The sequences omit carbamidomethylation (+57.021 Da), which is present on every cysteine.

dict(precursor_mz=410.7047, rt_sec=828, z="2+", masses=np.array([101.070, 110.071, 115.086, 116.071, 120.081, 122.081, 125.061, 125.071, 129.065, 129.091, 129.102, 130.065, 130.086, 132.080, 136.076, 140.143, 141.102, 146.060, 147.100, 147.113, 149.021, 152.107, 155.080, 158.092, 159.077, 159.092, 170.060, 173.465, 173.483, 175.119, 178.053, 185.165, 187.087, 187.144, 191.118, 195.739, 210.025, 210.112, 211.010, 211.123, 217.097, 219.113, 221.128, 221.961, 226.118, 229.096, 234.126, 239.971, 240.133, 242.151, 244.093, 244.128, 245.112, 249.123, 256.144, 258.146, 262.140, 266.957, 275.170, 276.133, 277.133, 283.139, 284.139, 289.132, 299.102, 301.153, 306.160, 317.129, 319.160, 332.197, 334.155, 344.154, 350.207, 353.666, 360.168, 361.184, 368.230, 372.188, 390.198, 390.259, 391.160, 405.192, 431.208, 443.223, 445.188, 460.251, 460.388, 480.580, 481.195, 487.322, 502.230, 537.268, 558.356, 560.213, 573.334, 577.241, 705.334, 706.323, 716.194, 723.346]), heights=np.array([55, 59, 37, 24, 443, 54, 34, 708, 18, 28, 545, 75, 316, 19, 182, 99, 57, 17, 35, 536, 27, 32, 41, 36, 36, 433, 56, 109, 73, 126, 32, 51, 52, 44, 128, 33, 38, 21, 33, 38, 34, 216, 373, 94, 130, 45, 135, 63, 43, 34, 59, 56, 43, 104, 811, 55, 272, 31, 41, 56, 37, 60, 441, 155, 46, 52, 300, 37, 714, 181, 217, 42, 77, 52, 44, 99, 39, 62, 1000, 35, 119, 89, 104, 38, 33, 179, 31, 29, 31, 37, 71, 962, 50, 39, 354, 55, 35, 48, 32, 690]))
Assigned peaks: 101.070: AG-28 internal | 120.081: immonium F | 129.065: AG internal | 129.102: y1-18 | 130.086: y1-17 | 147.113: y1 | 159.092: immonium W | 187.087: y4-17(2+) | 191.118: FA-28 internal | 219.113: FA internal | 244.093: AGD internal | 244.128: y2-18 | 245.112: y2-17 | 256.144: a2 | 262.140: y2 | 276.133: FAG internal | 284.139: b2 | 301.153: y3-18 | 306.160: WF-28 internal | 319.160: y3 | 334.155: WF internal | 353.666: y6-17(2+) | 372.188: y4-18 | 390.198: y4 | 391.160: FAGD internal | 405.192: WFA internal | 431.208: b3 | 537.268: y5 | 705.334: y6-18 | 706.323: y6-17 | 723.346: y6
Leading candidate: PWFAGDK
Chance of being right: 99%
Molecular formula: C40H53N9O10 | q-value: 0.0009 | Neutral mass: 819.395 Da | Order not fixed by the main ion series: none

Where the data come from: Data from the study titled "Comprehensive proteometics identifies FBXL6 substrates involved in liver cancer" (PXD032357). This one is from Mus musculus. The sample: material: liver tissue; health: normal tissue. Protease: trypsin. Data were collected with HCD fragmentation on Orbitrap Fusion.